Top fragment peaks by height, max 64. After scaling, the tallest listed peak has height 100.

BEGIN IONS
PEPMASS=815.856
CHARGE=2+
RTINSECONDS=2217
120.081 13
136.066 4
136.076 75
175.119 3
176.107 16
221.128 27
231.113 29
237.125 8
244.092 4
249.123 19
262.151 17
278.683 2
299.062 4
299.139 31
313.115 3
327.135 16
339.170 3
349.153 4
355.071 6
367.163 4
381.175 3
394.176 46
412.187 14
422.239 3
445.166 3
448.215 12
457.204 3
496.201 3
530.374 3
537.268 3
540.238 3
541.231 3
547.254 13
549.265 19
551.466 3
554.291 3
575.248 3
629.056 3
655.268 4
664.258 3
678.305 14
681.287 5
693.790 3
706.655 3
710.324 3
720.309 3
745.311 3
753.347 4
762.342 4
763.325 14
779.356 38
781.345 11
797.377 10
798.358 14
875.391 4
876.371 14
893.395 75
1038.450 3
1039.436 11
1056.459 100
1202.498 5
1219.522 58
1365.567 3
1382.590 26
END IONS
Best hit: FTYYYNTETGESR (confident)
PTMs: none | Calculated monoisotopic mass: 1629.6947 Da | Protein match: WW domain-binding protein 4 (WBP4, O75554) | Protein positions: 178-190 | Precursor neutral mass: 1629.697 Da | Order taken from the database: F1-T2, G10-E11
Fragment matches: 120.081 [imm F], 136.076 [imm Y], 175.119 [y1], 221.128 [a2], 231.113 [b2-18], 249.123 [b2], 262.151 [y2], 299.139 [int YY-28], 327.135 [int YY], 381.175 [y7-18^2], 394.176 [b3-18], 412.187 [b3], 448.215 [y4], 547.254 [a4], 549.265 [y5], 575.248 [b4], 678.305 [y6], 720.309 [b5-18], 779.356 [y7], 875.391 [y8-18], 876.371 [y8-17], 893.395 [y8], 1038.450 [y9-18], 1039.436 [y9-17], 1056.459 [y9], 1202.498 [y10-17], 1219.522 [y10], 1365.567 [y11-17], 1382.590 [y11]

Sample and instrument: Source species: Homo sapiens. For these spectra the fragmentation method was HCD.